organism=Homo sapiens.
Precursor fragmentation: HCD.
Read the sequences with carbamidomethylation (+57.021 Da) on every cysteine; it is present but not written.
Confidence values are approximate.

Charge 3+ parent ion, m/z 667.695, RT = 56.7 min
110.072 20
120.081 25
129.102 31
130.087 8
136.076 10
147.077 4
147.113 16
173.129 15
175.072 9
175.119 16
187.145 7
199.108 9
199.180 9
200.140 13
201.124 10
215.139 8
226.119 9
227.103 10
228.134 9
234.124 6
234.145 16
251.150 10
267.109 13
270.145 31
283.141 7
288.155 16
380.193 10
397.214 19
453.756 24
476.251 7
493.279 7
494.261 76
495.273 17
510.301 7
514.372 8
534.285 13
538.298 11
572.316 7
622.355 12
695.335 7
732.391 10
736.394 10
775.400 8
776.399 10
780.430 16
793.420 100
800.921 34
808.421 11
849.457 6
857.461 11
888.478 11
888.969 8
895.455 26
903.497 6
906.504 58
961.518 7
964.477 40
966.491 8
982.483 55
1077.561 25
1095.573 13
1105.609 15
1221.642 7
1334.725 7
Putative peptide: SSIIHEIDSILGNKPYSK (very high)
Explained intensity: 75%; Protein: Voltage-gated potassium channel subunit beta-2 (KCNAB2, Q13303); Protein positions: 345-362; Taxon: Homo sapiens
Marked peaks: [(110.07, "imm H"), (129.10, "y1-18"), (130.09, "y1-17"), (136.08, "imm Y"), (147.08, "a2"), (147.11, "y1"), (173.13, "internal-SI-28"), (175.07, "b2"), (199.11, "y3^2"), (201.12, "internal-SI"), (234.15, "y2"), (251.15, "internal-IH"), (267.11, "internal-HE"), (270.15, "b3-18"), (288.16, "b3"), (380.19, "internal-IHE"), (453.76, "y8^2"), (476.25, "y4-18"), (493.28, "internal-IIHE"), (494.26, "y4"), (510.30, "y9^2"), (538.30, "b5"), (622.36, "y5"), (732.39, "y13^2"), (736.39, "y6"), (776.40, "y7-17"), (780.43, "b7"), (793.42, "y7"), (800.92, "y14^2"), (857.46, "y15^2"), (895.46, "b8"), (906.50, "y8"), (964.48, "b9-18"), (982.48, "b9"), (1077.56, "b10-18"), (1095.57, "b10"), (1221.64, "y11"), (1334.73, "y12")]